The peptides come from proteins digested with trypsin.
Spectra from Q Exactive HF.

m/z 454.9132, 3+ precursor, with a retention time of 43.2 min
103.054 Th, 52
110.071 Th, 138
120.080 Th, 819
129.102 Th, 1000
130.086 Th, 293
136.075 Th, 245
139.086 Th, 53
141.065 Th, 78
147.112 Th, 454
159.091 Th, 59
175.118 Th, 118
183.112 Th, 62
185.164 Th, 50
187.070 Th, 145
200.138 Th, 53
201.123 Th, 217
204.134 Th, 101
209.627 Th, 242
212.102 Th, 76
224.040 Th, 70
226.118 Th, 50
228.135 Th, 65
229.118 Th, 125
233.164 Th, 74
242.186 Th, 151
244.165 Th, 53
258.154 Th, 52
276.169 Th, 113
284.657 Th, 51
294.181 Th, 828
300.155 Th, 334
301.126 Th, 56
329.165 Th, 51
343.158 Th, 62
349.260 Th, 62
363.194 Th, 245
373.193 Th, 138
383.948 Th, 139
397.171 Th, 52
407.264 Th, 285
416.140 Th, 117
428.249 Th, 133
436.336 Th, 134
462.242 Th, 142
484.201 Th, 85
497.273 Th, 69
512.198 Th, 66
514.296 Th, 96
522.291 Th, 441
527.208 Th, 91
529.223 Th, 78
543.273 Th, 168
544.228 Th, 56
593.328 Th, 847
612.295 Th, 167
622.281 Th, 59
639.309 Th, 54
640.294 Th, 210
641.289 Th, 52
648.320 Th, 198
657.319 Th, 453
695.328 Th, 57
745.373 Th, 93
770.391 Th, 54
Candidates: {"LKADDNIADIFK": "near certain"}
Modified residues: none | Chemical formula: C61H99N15O20 | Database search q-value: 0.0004
Fragment ions: Imm-F = 120.080; y1-H2O = 129.102; y1-NH3 = 130.086; y1 = 147.112; AD internal = 187.070; KA internal = 200.138; DI-CO internal = 201.123; y3²⁺ = 204.134; NI internal = 228.135; DI internal = 229.118; b2 = 242.186; y2-H2O = 276.169; y2 = 294.181; IAD internal = 300.155; b6²⁺ = 329.165; DNI internal = 343.158; y3 = 407.264; ADDN internal = 416.140; b4 = 428.249; y4 = 522.291; b5 = 543.273; y5 = 593.328; b6-H2O = 639.309; b6-NH3 = 640.294; b6 = 657.319